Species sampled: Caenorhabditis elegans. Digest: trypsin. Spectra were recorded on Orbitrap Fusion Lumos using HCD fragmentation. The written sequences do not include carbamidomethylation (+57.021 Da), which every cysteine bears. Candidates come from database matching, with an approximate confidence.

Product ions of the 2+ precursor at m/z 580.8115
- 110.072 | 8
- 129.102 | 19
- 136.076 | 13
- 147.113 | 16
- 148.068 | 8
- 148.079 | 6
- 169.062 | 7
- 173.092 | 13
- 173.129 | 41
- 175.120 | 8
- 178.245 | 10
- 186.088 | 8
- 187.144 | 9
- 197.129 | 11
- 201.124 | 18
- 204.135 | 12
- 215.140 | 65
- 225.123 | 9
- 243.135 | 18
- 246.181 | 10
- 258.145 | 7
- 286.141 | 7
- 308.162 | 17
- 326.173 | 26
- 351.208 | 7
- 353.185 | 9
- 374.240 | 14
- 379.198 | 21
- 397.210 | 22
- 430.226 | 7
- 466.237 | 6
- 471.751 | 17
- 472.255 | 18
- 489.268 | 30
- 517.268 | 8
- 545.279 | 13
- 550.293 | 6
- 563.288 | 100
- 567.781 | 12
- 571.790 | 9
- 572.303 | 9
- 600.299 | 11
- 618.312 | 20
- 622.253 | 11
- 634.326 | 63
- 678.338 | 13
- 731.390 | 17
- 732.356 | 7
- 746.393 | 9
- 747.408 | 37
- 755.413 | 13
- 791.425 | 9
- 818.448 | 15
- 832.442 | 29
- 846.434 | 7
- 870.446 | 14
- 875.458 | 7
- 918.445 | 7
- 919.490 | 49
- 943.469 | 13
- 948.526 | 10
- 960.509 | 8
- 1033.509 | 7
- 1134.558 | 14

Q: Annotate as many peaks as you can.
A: y1-H2O 129.102, y1 147.113, a2 173.129, b2 201.124, y2 204.135, N[+0.9840]GL internal 286.141, y4 374.240, b4 430.226, y9-H2O²⁺ 471.751, y9-H2O²⁺ iso1 472.255, y5 489.268, prec-NH3²⁺ 572.303, y6-H2O 600.299, y6 618.312, y7 731.390, y8 832.442, y9-NH3 943.469, y9 960.509

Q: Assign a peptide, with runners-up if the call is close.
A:
- SLQTLEN[+0.9840]GLGK, 99%